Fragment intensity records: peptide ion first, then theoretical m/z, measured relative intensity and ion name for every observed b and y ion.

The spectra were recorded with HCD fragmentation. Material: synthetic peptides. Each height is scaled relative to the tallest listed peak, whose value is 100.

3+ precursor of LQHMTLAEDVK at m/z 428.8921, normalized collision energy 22
147.113	14	y1
190.108	1	b3(2+)
242.150	3	b2
245.629	1	y4(2+)
246.181	62	y2
255.628	2	b4(2+)
281.148	12	y5(2+)
306.152	17	b5(2+)
337.690	8	y6(2+)
361.208	11	y3
362.694	8	b6(2+)
379.209	15	b3
388.213	1	y7(2+)
398.213	4	b7(2+)
453.734	3	y8(2+)
462.734	3	b8(2+)
490.251	35	y4
510.249	6	b4
520.247	16	b9(2+)
522.263	12	y9(2+)
561.288	100	y5
569.782	1	b10(2+)
586.292	15	y10(2+)
611.297	46	b5
674.372	29	y6
724.381	13	b6
775.420	9	y7
795.418	7	b7
906.460	3	y8
924.461	1	b8
1039.488	2	b9

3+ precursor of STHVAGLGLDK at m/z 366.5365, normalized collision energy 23
147.113	9	y1
188.116	3	y3(2+)
189.087	1	b2
216.626	10	y4(2+)
248.629	2	b5(2+)
262.140	25	y2
273.168	8	y5(2+)
277.140	2	b6(2+)
301.679	1	y6(2+)
326.146	9	b3
333.682	2	b7(2+)
375.224	11	y3
425.214	7	b4
432.245	100	y4
455.261	4	y9(2+)
496.251	6	b5
505.785	7	y10(2+)
545.329	5	y5
553.273	49	b6
602.351	12	y6
666.357	5	b7
673.388	3	y7
723.378	4	b8
772.456	2	y8

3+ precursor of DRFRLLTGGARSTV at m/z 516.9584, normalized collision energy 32
118.086	19	y1
219.134	16	y2
272.135	10	b2
288.156	42	b4(2+)
295.666	2	y6(2+)
306.166	3	y3
324.177	6	y7(2+)
344.698	7	b5(2+)
374.701	12	y8(2+)
401.240	10	b6(2+)
451.764	7	b7(2+)
462.267	4	y4
480.275	6	b8(2+)
508.785	11	b9(2+)
533.304	12	y5
544.304	27	b10(2+)
565.836	8	y11(2+)
590.326	30	y6
639.370	52	y12(2+)
647.347	100	y7
688.389	5	b5
748.395	77	y8
861.479	13	y9
974.563	8	y10

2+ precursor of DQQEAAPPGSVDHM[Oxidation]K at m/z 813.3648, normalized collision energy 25
147.113	2	y1
244.093	6	b2
294.148	2	y2
372.151	8	b3
431.207	4	y3
492.234	4	y9(2+)
501.194	11	b4
527.753	1	y10(2+)
546.234	2	y4
572.231	16	b5
627.793	1	y12(2+)
643.268	28	b6
645.302	1	y5
691.822	6	y13(2+)
732.334	1	y6
740.312	2	b14(2+)
740.321	2	b7
755.851	4	y14(2+)
789.356	3	y7
837.374	1	b8
886.409	7	y8
983.461	100	y9
1054.499	17	y10
1080.496	1	b11
1125.536	13	y11
1195.523	2	b12
1254.578	6	y12
1332.582	1	b13
1382.637	1	y13
1479.617	1	b14

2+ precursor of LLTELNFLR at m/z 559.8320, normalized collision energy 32
175.119	7	y1
227.175	26	b2
275.161	1	y4(2+)
288.203	3	y2
328.223	4	b3
331.703	1	y5(2+)
396.224	1	y6(2+)
435.271	5	y3
446.748	2	y7(2+)
457.266	2	b4
503.290	1	y8(2+)
549.314	20	y4
570.350	1	b5
662.398	32	y5
684.393	1	b6
791.441	23	y6
831.461	1	b7
892.489	100	y7
1005.573	10	y8

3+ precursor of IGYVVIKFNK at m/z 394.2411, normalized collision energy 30
147.113	36	y1
171.113	19	b2
261.156	14	y2
334.176	6	b3
374.739	9	y6(2+)
408.224	22	y3
424.274	44	y7(2+)
433.245	8	b4
505.805	10	y8(2+)
534.316	100	y9(2+)
536.319	29	y4
649.403	46	y5
748.472	65	y6
847.540	35	y7

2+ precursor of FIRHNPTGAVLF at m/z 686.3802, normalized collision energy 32
166.086	46	y1
279.170	18	y2
433.735	8	b7(2+)
462.246	46	b8(2+)
497.764	100	b9(2+)
547.299	25	b10(2+)
668.363	22	b5
923.485	6	b8
994.522	29	b9
1093.590	20	b10

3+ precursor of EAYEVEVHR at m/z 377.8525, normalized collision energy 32
156.593	6	y2(2+)
175.119	100	y1
206.127	10	y3(2+)
270.648	7	y4(2+)
312.178	48	y2
320.182	11	y5(2+)
411.246	47	y3
540.289	68	y4
639.357	41	y5
768.400	14	y6

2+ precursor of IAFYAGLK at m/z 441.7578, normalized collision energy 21
147.113	1	y1
185.128	43	b2
260.197	1	y2
276.163	1	y5(2+)
317.218	2	y3
332.197	3	b3
349.697	7	y6(2+)
385.216	1	y7(2+)
388.255	5	y4
495.260	1	b4
551.319	13	y5
566.297	1	b5
623.319	1	b6
698.387	100	y6
736.403	1	b7
769.424	54	y7

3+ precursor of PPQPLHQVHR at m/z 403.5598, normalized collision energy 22
156.593	1	y2(2+)
175.119	15	y1
195.113	3	b2
270.156	10	y4(2+)
312.178	12	y2
323.171	4	b3
335.687	22	b6(2+)
338.686	10	y5(2+)
395.228	1	y6(2+)
399.716	29	b7(2+)
411.246	24	y3
420.224	3	b4
443.754	37	y7(2+)
449.251	6	b8(2+)
507.783	6	y8(2+)
517.780	8	b9(2+)
533.308	19	b5
539.305	37	y4
556.310	100	y9(2+)
670.367	17	b6
676.364	7	y5
886.501	24	y7
897.494	2	b8

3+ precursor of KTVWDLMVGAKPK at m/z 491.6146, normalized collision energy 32
147.113	16	y1
230.150	2	b2
244.166	29	y2
250.663	5	y5(2+)
300.197	15	y6(2+)
329.218	3	b3
365.718	3	y7(2+)
372.208	2	b6(2+)
372.261	6	y3
443.298	6	y4
500.319	100	y5
551.292	3	b10(2+)
599.388	56	y6
622.347	5	y11(2+)
630.325	36	b5
730.428	14	y7
743.409	52	b6
874.449	27	b7
1144.618	3	y10

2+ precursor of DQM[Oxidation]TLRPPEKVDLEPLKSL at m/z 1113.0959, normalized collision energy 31
219.134	2	y2
244.093	9	b2
347.229	42	y3
391.128	4	b3
460.313	3	y4
492.176	4	b4
557.366	100	y5
656.340	2	b11(2+)
686.408	6	y6
713.853	4	b12(2+)
761.361	37	b6
799.492	16	y7
834.917	4	b14(2+)
867.512	2	y15(2+)
883.443	8	b15(2+)
914.519	8	y8
939.985	10	b16(2+)
991.553	2	y17(2+)
1004.033	36	b17(2+)
1047.549	20	b18(2+)
1055.583	32	y18(2+)
1084.509	11	b9
1311.673	4	b11
1426.699	5	b12
1464.831	3	y13

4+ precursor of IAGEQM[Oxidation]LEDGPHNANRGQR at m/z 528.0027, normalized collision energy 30
175.119	15	y1
185.128	61	b2
369.524	36	y10(3+)
488.575	19	y13(3+)
499.251	15	b5
537.587	18	y14(3+)
553.782	56	y10(2+)
580.273	54	y15(3+)
611.295	51	y11(2+)
642.294	100	y17(3+)
665.973	81	y18(3+)
675.817	62	y12(2+)
732.359	57	y13(2+)
805.876	37	y14(2+)
869.906	19	y15(2+)